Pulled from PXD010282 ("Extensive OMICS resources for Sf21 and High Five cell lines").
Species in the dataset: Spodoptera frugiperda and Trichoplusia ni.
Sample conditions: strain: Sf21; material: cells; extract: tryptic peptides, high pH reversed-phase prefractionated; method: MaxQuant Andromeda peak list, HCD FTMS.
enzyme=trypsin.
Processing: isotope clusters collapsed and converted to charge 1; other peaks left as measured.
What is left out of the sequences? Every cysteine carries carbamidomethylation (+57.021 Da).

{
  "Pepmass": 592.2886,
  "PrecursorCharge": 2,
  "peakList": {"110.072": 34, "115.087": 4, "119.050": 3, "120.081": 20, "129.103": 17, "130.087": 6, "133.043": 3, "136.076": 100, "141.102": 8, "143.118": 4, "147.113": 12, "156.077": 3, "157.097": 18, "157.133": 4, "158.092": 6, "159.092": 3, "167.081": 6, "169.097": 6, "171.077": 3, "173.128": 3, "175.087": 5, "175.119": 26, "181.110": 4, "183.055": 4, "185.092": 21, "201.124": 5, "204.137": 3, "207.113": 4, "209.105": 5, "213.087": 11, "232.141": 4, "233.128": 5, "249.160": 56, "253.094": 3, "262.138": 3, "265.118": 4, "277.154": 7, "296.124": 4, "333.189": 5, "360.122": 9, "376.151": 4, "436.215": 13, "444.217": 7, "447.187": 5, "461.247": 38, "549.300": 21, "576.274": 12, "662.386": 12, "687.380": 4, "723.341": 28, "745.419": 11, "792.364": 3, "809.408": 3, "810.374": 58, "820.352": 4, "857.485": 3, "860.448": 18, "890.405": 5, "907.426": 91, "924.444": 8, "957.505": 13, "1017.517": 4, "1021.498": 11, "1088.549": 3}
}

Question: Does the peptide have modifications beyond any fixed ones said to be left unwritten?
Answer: No reportable modification.

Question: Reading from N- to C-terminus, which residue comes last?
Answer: The residue is arginine (R).

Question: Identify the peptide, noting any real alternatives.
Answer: {"YIPSFDQGTR": "confident"}

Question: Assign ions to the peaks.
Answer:
120.08 imm. F
136.08 imm. Y
157.10 int PS-CO
158.09 y(1)-NH3
167.08 int PS-H2O
175.12 y(1)
185.09 int PS
249.16 a(2)
277.15 b(2)
333.19 y(3)
444.22 y(4)-NH3
447.19 int PSFD
576.27 y(5)
723.34 b(6)
792.36 y(7)-H2O
810.37 y(7)
890.41 b(8)-H2O
907.43 y(8)

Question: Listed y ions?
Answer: y1, y3, y5, y7 and y8.

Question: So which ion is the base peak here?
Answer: m/z 136.076 = imm. Y; the immonium ion of tyrosine.